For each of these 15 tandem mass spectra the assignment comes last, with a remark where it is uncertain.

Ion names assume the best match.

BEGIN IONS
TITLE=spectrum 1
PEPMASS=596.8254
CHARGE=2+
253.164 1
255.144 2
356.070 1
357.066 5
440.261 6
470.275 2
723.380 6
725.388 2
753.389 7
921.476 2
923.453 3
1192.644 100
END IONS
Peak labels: b2-17 at 253.16; y2-17 at 255.14; y4 at 440.26; b4 at 470.28; y7 at 723.38; a7 at 725.39; b7 at 753.39; b9 at 921.48; y9 at 923.45; prec at 1192.64
Interpretation: LRAEPGEPAPR
ID confidence: 90%
Other candidates: nothing close
Mods: none; Molecular formula: C51H85N17O16; Precursor mass error: +0.2 ppm; Explained intensity: 96%; Protein: Signal transducing adapter molecule 1 (LOC113493098, A0A7E5VEJ8); Precursor neutral mass: 1191.636 Da; Order taken from the database: L1-R2, A3-E4, P5-E7, P8-A9, P10-R11

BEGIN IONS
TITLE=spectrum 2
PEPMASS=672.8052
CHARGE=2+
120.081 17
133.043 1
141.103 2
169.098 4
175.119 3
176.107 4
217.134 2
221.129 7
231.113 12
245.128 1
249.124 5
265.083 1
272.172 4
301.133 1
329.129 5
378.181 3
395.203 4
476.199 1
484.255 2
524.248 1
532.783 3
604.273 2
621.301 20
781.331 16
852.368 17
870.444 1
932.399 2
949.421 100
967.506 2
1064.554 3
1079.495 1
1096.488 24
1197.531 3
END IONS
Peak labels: Imm-F at 120.08; Imm-C(cam) at 133.04; int PA-28 at 141.10; int PA at 169.10; y1 at 175.12; int FP-28 at 217.13; a2 at 221.13; b2-18 at 231.11; int FP at 245.13; b2 at 249.12; int PAC(cam) at 329.13; b3-18 at 378.18; y3 at 395.20; int FPAC(cam) at 476.20; y4 at 524.25; y5-17 at 604.27; y5 at 621.30; y6 at 781.33; y7 at 852.37; b8-18 at 932.40; y8 at 949.42; y9 at 1096.49; y10 at 1197.53
Interpretation: FTFPAC(cam)PEGYR
ID confidence: 99%
Other candidates: nothing close
Mods: carbamidomethylation on C6; Molecular formula: C62H85N15O17S; Precursor mass error: -0.8 ppm; Explained intensity: 91%; Protein: Uncharacterized protein LOC113495271 (LOC113495271, A0A7E5VN28); Precursor neutral mass: 1343.596 Da; Order taken from the database: G9-Y10

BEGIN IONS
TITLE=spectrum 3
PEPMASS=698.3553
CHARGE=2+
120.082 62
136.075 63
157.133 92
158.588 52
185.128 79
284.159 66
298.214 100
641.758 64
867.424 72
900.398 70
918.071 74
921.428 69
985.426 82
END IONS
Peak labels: a2 at 157.13; b2 at 185.13; b3 at 298.21; y8 at 985.43
Interpretation: ALLLLNSDMM(ox)MK
ID confidence: 35%
Other candidates: ALLLLNSDMMM(ox)K (prob. 30%); ALLLLNSDM(ox)MMK (prob. 25%)
Precursor neutral mass: 1394.696 Da

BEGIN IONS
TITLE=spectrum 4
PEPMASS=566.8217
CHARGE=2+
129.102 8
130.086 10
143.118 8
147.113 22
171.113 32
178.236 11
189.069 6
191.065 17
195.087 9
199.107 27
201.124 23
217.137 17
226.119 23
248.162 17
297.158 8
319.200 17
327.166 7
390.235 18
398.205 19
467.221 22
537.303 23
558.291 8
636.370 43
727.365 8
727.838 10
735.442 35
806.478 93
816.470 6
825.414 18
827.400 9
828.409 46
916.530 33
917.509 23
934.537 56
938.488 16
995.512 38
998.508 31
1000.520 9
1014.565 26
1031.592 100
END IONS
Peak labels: y1-18 at 129.10; y1-17 at 130.09; y1 at 147.11; a2 at 171.11; b2 at 199.11; int PQ at 226.12; y2 at 248.16; int PQA at 297.16; y3 at 319.20; b3 at 327.17; y4 at 390.24; b4 at 398.21; y5 at 537.30; y6 at 636.37; y7 at 735.44; y8 at 806.48; y9-18 at 916.53; y9-17 at 917.51; y9 at 934.54; y10-17 at 1014.57; y10 at 1031.59
Interpretation: TPQAVVFAATK
ID confidence: 99%
Other candidates: nothing close
Mods: none; Molecular formula: C52H85N13O15; Precursor mass error: +0.0 ppm; Explained intensity: 67%; Precursor neutral mass: 1131.629 Da; Order taken from the database: none

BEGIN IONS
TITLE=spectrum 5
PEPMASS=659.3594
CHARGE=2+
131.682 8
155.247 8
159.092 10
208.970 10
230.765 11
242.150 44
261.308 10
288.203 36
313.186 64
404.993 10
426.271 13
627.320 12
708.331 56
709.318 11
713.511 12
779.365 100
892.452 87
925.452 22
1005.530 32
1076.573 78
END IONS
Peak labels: b2 at 242.15; b3 at 313.19; b4 at 426.27; y8 at 708.33; y9 at 779.37; y10 at 892.45; y11 at 1005.53; y12 at 1076.57
Interpretation: IQALIAGSSASSGR
ID confidence: 90%
Other candidates: nothing close
Mods: none; Molecular formula: C54H96N18O20; Precursor mass error: -0.4 ppm; Explained intensity: 75%; Protein: Probable ATP-dependent RNA helicase DHX34 isoform X1 (LOC113503385, A0A7E5WK97); Precursor neutral mass: 1316.704 Da; Order taken from the database: I1-Q2, G7-R14

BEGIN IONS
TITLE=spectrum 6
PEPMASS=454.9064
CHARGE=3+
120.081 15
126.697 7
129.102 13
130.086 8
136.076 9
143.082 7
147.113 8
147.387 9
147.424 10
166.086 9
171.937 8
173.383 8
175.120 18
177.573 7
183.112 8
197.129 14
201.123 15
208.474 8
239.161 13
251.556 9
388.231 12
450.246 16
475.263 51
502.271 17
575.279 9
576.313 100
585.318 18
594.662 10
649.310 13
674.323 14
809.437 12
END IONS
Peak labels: int AA at 143.08; y1 at 175.12; b2-64 at 183.11; y4 at 388.23; y5 at 475.26; y6 at 576.31; b7 at 674.32
Interpretation: VM(ox)GGEIAITSAAAR
ID confidence: 90%
Other candidates: nothing close
Mods: oxidation on M2; Molecular formula: C56H99N17O20S; Precursor mass error: +0.1 ppm; Explained intensity: 44%; Precursor neutral mass: 1361.697 Da; Order taken from the database: V1-A7

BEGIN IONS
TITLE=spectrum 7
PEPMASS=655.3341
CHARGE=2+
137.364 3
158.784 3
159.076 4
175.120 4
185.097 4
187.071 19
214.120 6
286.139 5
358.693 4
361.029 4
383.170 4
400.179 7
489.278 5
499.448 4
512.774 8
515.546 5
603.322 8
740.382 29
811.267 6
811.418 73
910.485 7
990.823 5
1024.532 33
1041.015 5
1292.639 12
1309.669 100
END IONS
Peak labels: a2 at 159.08; y1 at 175.12; b2 at 187.07; int VN at 214.12; b3 at 286.14; b4 at 400.18; y4 at 489.28; y9^2 at 512.77; y5 at 603.32; y6 at 740.38; y7 at 811.42; y8 at 910.49; y9 at 1024.53; prec at 1309.67
Interpretation: DAVNVAHNSINR
ID confidence: 99%
Other candidates: nothing close
Mods: none; Molecular formula: C53H88N20O19; Precursor mass error: +0.1 ppm; Explained intensity: 84%; Precursor neutral mass: 1308.654 Da; Order taken from the database: D1-A2, S9-N11

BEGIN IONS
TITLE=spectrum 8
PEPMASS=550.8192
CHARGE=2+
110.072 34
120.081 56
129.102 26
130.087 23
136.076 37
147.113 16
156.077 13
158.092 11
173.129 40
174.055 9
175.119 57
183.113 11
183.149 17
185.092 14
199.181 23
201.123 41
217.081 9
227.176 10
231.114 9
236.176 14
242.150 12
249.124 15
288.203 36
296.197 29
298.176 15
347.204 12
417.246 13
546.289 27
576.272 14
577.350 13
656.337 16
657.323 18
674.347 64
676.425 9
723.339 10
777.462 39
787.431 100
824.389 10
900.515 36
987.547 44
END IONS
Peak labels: y1-17 at 158.09; a2 at 173.13; y1 at 175.12; b2-18 at 183.11; int IL-28 at 199.18; b2 at 201.12; int IL at 227.18; int LQ at 242.15; y2 at 288.20; b3-18 at 296.20; y3 at 417.25; y4 at 546.29; y5-18 at 656.34; y5-17 at 657.32; y5 at 674.35; y6 at 787.43; y7 at 900.52; y8 at 987.55
Interpretation: LSILQEELR
ID confidence: 99%
Other candidates: nothing close
Mods: none; Molecular formula: C48H85N13O16; Precursor mass error: +0.1 ppm; Explained intensity: 59%; Precursor neutral mass: 1099.624 Da; Order taken from the database: none

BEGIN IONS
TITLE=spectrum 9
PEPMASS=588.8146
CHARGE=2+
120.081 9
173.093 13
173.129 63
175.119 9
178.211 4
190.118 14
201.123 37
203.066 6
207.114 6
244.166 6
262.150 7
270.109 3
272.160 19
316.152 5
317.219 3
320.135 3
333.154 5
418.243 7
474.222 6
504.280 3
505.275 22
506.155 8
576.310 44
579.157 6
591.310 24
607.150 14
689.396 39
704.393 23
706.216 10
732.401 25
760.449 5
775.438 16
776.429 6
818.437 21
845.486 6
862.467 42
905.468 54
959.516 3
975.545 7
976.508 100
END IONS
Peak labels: a2 at 173.13; y1 at 175.12; b2 at 201.12; a3 at 244.17; b3 at 272.16; y4 at 418.24; y5 at 505.28; y6 at 576.31; y7 at 689.40; y8 at 818.44; y9 at 905.47; y10 at 976.51
Interpretation: SIASELASSGVR
ID confidence: 99%
Other candidates: nothing close
Mods: none; Molecular formula: C48H85N15O19; Precursor mass error: +0.0 ppm; Explained intensity: 60%; Precursor neutral mass: 1175.615 Da; Order taken from the database: S1-I2, S9-V11

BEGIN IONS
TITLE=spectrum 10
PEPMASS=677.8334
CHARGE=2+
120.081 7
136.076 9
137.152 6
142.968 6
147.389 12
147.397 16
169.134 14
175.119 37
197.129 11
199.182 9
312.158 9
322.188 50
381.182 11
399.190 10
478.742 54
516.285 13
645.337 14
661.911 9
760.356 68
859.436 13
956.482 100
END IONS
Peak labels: int PV-28 at 169.13; y1 at 175.12; int PV at 197.13; b3 at 312.16; b4-18 at 381.18; b4 at 399.19; y8^2 at 478.74; y4 at 516.29; y5 at 645.34; y6 at 760.36; y7 at 859.44; y8 at 956.48
Interpretation: (pyro)-QSLSPVDENVQR
ID confidence: 99%
Other candidates: nothing close
Mods: cyclisation to pyroglutamate on the N-terminus; Molecular formula: C56H91N17O22; Precursor mass error: -0.2 ppm; Explained intensity: 74%; Protein: DNA replication licensing factor MCM7 (LOC113492876, A0A7E5VDN0); Precursor neutral mass: 1353.652 Da; Order taken from the database: Q1-L3, N9-Q11

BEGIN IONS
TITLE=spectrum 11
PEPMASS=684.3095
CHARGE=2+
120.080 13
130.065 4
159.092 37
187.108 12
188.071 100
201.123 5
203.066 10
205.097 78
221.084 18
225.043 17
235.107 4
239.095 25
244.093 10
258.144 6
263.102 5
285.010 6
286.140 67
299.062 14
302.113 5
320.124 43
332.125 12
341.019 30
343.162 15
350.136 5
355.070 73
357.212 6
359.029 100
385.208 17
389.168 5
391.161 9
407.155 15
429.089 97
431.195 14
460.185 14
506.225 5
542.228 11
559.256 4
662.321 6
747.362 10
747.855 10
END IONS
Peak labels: Imm-F at 120.08; Imm-W at 159.09; y1 at 205.10; a3 at 258.14; b3 at 286.14; y2-18 at 302.11; y2 at 320.12; int DFS-18 at 332.13; int VQD at 343.16; int DFS at 350.14; a4 at 357.21; b4 at 385.21; int SVSD at 389.17; int QDF at 391.16; y3 at 407.16; y4 at 506.23
Interpretation: GDIVQDFSVSDW
ID confidence: 99%
Other candidates: nothing close
Mods: none; Molecular formula: C61H86N14O22; Precursor mass error: +0.2 ppm; Explained intensity: 36%; Protein: Nucleolar complex protein 2 homolog (LOC113493303, A0A7E5VFF9); Precursor neutral mass: 1366.604 Da; Order taken from the database: G1-I3, Q5-S8

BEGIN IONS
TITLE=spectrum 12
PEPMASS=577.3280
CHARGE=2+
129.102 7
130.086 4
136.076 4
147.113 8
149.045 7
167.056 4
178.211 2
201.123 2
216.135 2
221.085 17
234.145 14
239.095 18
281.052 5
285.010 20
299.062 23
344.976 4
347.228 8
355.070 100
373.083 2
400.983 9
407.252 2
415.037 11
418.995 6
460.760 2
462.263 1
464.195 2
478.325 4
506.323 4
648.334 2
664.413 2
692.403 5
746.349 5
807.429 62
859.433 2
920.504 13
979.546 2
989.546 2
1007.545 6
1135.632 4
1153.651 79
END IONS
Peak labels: y1-18 at 129.10; y1-17 at 130.09; y1 at 147.11; y2-18 at 216.14; y2 at 234.15; y3 at 347.23; b3 at 407.25; b7^2 at 460.76; y4 at 462.26; a4 at 478.33; b4 at 506.32; y5 at 648.33; b5 at 692.40; b6 at 807.43; b7 at 920.50; y8-18 at 979.55; b8-18 at 989.55; b8 at 1007.55; prec at 1153.65
Interpretation: RLHVWDLSK
ID confidence: 99%
Other candidates: nothing close
Mods: none; Molecular formula: C53H84N16O13; Precursor mass error: +0.9 ppm; Explained intensity: 48%; Precursor neutral mass: 1152.641 Da; Order taken from the database: R1-H3

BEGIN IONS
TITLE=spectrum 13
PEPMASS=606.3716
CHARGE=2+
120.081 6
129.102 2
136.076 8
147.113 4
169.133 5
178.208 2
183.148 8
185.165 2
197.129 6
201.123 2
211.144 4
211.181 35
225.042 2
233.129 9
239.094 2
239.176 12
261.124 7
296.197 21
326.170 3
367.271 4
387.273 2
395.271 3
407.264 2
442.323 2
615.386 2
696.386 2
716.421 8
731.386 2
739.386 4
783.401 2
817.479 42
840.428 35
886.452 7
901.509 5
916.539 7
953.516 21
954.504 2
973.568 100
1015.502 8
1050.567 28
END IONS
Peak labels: y1-18 at 129.10; y1 at 147.11; b3 at 296.20; a4 at 367.27; b4 at 395.27; y7 at 817.48; y8 at 916.54
Interpretation: VVPVEKVADKK
ID confidence: 90%
Other candidates: nothing close
Mods: none; Molecular formula: C55H98N14O16; Precursor mass error: +0.1 ppm; Explained intensity: 20%; Protein: Uncharacterized protein LOC118263337 (LOC118263337, A0A9R0CW30); Precursor neutral mass: 1210.729 Da; Order taken from the database: V1-P3, E5-K10

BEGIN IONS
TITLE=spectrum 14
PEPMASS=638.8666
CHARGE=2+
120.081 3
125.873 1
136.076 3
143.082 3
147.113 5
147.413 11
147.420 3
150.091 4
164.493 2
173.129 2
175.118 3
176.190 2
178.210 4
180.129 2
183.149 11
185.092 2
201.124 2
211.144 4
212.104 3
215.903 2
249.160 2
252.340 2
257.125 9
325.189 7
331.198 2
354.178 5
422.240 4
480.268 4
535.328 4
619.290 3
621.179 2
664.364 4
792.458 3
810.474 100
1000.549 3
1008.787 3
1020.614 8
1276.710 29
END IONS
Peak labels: b2 at 143.08; y1 at 147.11; int PI-28 at 183.15; int PI at 211.14; int NP at 212.10; b3 at 257.13; int NPI at 325.19; b4 at 354.18; int NPIP at 422.24; int PPNIL at 535.33; int PPNILE at 664.36; y7-18 at 792.46; y7 at 810.47; y9 at 1020.61
Interpretation: AANPIPPNILEK
ID confidence: 90%
Other candidates: nothing close
Mods: none; Molecular formula: C58H97N15O17; Precursor mass error: -0.0 ppm; Explained intensity: 63%; Protein: deoxyribose-phosphate aldolase (LOC113494999, A0A7E5VM16); Precursor neutral mass: 1275.719 Da; Order taken from the database: P6-E11

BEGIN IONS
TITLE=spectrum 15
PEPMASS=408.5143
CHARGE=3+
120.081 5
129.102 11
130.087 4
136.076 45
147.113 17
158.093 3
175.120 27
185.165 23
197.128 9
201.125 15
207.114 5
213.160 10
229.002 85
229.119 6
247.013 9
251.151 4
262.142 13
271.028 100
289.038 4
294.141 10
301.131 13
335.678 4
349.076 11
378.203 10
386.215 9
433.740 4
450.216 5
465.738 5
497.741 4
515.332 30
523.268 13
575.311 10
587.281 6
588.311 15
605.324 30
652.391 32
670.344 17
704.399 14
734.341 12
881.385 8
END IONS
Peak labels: Imm-F at 120.08; y1-17 at 158.09; y1 at 175.12; y4-64^2 at 262.14; y4^2 at 294.14; y3-64 at 386.22; y3 at 450.22; y7-64^2 at 465.74; y7^2 at 497.74; y4 at 587.28; y5-64 at 670.34; y5 at 734.34; y6 at 881.39
Interpretation: GGDLM(ox)FHM(ox)QR
ID confidence: 90%
Other candidates: nothing close
Mods: oxidation on M5 and oxidation on M8; Molecular formula: C50H78N16O16S2; Precursor mass error: -1.0 ppm; Explained intensity: 19%; Precursor neutral mass: 1222.521 Da; Order taken from the database: G1-D3, M8-Q9

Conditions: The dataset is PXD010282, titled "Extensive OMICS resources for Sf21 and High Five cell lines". Species listed for the study: Spodoptera frugiperda and Trichoplusia ni. The proteins had been digested by trypsin. The peak lists were processed by MaxQuant, which moves fragments of known charge to their 1+ m/z.